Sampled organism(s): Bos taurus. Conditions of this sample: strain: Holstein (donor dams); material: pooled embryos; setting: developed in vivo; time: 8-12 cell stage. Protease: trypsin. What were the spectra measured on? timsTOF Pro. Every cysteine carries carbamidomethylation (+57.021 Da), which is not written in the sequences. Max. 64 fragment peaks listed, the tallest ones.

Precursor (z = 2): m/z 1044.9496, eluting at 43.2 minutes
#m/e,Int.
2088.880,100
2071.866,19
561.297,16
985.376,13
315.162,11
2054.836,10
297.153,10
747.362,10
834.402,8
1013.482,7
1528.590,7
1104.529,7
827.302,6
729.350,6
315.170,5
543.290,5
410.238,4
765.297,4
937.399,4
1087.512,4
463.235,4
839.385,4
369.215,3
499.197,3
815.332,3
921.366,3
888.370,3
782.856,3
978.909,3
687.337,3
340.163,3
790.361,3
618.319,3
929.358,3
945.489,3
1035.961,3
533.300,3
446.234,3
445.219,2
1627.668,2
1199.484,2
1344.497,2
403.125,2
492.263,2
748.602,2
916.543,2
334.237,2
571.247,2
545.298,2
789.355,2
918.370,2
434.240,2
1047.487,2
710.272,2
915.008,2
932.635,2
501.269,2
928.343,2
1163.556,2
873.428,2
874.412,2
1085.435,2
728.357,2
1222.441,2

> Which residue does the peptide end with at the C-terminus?
Residue: arginine (R).

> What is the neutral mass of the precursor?
The expression (m/z − 1.00728) × 2 evaluates to 2087.885 Da.

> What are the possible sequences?
NSLFVGESGNVGTEM[Oxidation]M[Oxidation]DNR, probability 99%

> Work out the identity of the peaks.
2088.880 (parent), 561.297 (b5), 985.376 (y8), 297.153 (b3-H2O), 747.362 (b7), 834.402 (b8), 1528.590 (y14), 1104.529 (b11), 827.302 (y6), 729.350 (b7-H2O), 315.170 (b3), 543.290 (b5-H2O), 1087.512 (b11-NH3), 921.366 (y8-CH4SO), 978.909 (y18-H2O^2), 618.319 (b6), 1035.961 (parent-H2O^2), 1627.668 (y15), 928.343 (y7)